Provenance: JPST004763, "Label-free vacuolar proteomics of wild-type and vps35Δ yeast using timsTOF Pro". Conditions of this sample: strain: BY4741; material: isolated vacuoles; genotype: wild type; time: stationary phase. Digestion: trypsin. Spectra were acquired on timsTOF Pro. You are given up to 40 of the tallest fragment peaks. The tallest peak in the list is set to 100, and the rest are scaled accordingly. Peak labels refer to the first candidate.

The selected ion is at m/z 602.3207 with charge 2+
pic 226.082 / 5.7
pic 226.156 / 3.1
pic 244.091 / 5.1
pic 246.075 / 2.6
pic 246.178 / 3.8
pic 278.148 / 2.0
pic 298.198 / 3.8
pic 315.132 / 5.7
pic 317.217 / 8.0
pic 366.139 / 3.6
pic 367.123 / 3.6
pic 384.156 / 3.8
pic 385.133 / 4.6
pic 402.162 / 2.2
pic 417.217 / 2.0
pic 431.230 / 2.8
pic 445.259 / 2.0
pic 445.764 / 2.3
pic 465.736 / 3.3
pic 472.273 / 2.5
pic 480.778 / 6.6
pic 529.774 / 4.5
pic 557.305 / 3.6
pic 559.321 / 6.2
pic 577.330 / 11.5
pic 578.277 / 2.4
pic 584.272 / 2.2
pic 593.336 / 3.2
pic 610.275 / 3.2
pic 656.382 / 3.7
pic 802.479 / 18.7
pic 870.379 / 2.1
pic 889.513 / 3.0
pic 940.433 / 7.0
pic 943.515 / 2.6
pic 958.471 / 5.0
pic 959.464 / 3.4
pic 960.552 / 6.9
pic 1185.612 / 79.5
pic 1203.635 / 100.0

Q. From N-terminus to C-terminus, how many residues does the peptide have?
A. The peptide is 11 residues long.

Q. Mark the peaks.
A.
246.178 → y(2)
317.217 → y(3)
577.330 → y(5)
802.479 → y(7)
889.513 → y(8)
445.259 → y(8) 2+
960.552 → y(9)
480.778 → y(9) 2+
244.091 → b(2)
315.132 → b(3)
402.162 → b(4)
958.471 → b(9)
943.515 → y(9)-NH3
472.273 → y(9)-NH3 2+
529.774 → y(10)-NH3 2+
226.082 → b(2)-H2O
384.156 → b(4)-H2O
385.133 → b(4)-NH3
610.275 → b(6)-NH3
1203.635 → parent
431.230 → internal-PYAV
557.305 → internal-PKPYA

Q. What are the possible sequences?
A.
* QDASPKPYAVK	confident, 99%

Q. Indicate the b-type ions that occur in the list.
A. b2, b3, b4 and b9.

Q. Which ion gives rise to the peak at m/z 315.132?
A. What appears at m/z 315.132 is b(3), namely the first 3 residues (QDA), charge 1+.